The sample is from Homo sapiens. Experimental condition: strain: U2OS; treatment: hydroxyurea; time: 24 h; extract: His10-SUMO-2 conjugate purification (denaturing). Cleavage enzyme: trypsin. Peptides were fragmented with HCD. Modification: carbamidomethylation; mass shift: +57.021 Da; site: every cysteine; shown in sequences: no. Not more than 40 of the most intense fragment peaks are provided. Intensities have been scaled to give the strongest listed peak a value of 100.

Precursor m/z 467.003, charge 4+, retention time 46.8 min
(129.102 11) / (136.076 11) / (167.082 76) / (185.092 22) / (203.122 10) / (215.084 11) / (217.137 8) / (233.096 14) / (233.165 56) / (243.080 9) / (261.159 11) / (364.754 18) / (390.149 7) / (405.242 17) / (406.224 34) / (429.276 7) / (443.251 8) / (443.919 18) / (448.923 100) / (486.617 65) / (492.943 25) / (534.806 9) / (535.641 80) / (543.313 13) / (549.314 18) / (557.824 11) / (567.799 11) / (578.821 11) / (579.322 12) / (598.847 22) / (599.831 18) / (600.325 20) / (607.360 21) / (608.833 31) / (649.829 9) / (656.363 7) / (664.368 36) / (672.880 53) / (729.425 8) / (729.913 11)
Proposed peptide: EMFIMVQEERRLRK (confidence 99%)
PTMs: none
Elemental formula: C80H137N25O22S2
Share of listed intensity explained: 61%
Bond coverage: 8 of 13
Precursor neutral mass: 1863.983 Da
Residues the ladder does not order: Q7-E8, R10-K14
Interpreted peaks: 448.92 -> y10+++ | 535.64 -> y12+++ | 486.62 -> y11+++ | 233.17 -> internal FI-CO | 672.88 -> y10++ | 664.37 -> y10-NH3++ | 598.85 -> y9-NH3++ | 607.36 -> y9++ | 549.31 -> y8-NH3++ | 364.75 -> y5++ | 405.24 -> y9+++ | 233.10 -> a2 | 579.32 -> y13+++ | 129.10 -> y1-H2O | 261.16 -> internal FI | 557.82 -> y8++ | 243.08 -> b2-H2O | 729.43 -> y11++ | 390.15 -> b3-H2O | 429.28 -> y6++